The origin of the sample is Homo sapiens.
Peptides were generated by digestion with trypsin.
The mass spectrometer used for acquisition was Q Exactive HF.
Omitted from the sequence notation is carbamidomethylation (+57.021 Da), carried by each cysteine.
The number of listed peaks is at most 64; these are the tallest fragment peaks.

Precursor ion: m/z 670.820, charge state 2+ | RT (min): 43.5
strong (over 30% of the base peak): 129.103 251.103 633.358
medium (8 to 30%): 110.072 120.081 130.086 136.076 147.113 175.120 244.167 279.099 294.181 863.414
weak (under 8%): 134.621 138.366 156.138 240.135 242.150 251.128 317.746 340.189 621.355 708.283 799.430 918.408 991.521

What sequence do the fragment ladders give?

Precursor: m/z 670.820; charge: 2+; neutral mass: 1339.625 Da.

y ladder from the C-terminus, baseline water + proton = 19.018:
y1 147.113: +128.095 = K
y2 294.181: +147.068 = F
y ion 633.358: +339.177 = a gap, not read here
y ion 863.414: +230.056 = tentatively D + D
y ion 991.521: +128.107 = K
MH+ minus the last y ion: 349.11 = a gap, not read here

The b ladder begins at 1.007 (a proton) and is read from the N-terminus:
b2 279.099: +278.092 = possibly D + Y, or F + M, or M + M(+15.99)
b ion 708.283: +429.184 = a gap, not read here
b ion 918.408: +210.125 = possibly L/I + P
Delta (MH+ - H2O - last b): 404.21 = a gap, not read here

From b 279.099, y 991.521 and the neutral mass: 71.02 = A
From b 918.408, y 294.181 and the neutral mass: 129.05 = E

These steps get as far as <278.092>AK<230.056><210.125>EFK, leaving the gaps open.

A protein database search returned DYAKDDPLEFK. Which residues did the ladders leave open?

The gap of 278.092 is DY, calculated 278.090.
The gap of 230.056 is DD, calculated 230.054.
The gap of 210.125 is PL, calculated 210.137.
The whole peptide comes to 1339.630 Da, against 1339.625 measured.

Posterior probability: 99%
Ion assignments:
mz,ion
147.11,y1
294.18,y2
633.36,y5
863.41,y7
991.52,y8
279.10,b2
708.28,b6
918.41,b8
129.10,y1-18
130.09,y1-17
251.10,a2
340.19,internal-PLE
120.08,F immonium
136.08,Y immonium